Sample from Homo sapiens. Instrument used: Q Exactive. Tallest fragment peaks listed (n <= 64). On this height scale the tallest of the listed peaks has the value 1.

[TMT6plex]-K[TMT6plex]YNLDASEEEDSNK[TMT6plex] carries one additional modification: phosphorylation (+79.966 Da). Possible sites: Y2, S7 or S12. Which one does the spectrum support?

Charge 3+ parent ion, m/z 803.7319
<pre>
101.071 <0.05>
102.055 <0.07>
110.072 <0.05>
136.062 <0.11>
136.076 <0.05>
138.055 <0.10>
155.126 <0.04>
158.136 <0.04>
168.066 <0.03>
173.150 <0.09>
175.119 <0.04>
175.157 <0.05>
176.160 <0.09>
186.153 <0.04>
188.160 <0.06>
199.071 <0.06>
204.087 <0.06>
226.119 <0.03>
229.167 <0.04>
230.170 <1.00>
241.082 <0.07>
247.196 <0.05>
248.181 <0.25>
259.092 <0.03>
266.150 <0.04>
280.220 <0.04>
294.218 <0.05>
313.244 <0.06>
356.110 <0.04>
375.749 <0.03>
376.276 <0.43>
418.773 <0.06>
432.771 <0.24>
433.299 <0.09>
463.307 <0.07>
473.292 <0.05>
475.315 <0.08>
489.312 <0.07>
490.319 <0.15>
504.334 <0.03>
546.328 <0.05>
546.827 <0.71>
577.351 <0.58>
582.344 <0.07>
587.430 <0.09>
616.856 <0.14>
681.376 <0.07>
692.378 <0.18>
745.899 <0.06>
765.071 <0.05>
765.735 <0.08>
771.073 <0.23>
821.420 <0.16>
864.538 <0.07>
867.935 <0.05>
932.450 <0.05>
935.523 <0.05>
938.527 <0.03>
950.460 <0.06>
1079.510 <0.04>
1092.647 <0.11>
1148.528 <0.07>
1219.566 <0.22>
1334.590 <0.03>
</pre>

Site = S7; peptide = [TMT6plex]-K[TMT6plex]YNLDAS[Phospho]EEEDSNK[TMT6plex]. S7 accounts for b_3(2+) at 432.771, b_5(2+) at 546.827 and b_5 at 1092.647, which Y2 cannot do. Ion(s) y_3 at 577.351, y_4 at 692.378 and y_5 at 821.420: match for S7, no match for S12.

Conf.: confident
Ions assigned: 376.276 = y_1, 490.319 = y_2, 577.351 = y_3, 692.378 = y_4, 821.420 = y_5, 950.460 = y_6, 1079.510 = y_7, 587.430 = b_1, 294.218 = b_1(2+), 375.749 = b_2(2+), 864.538 = b_3, 432.771 = b_3(2+), 489.312 = b_4(2+), 1092.647 = b_5, 546.827 = b_5(2+), 582.344 = b_6(2+), 473.292 = y_2-NH3, 932.450 = y_6-H2O, 1148.528 = y_8-H3PO4, 1219.566 = y_9-H3PO4, 1334.590 = y_10-H3PO4, 616.856 = b_7-H3PO4(2+), 681.376 = b_8-H3PO4(2+), 745.899 = b_9-H3PO4(2+), 867.935 = b_11-H3PO4(2+), 771.073 = precursor-H3PO4(3+), 241.082 = internal EE-H2O, 259.092 = internal EE, 102.055 = imm(E), 136.076 = imm(Y), 230.170 = tag ion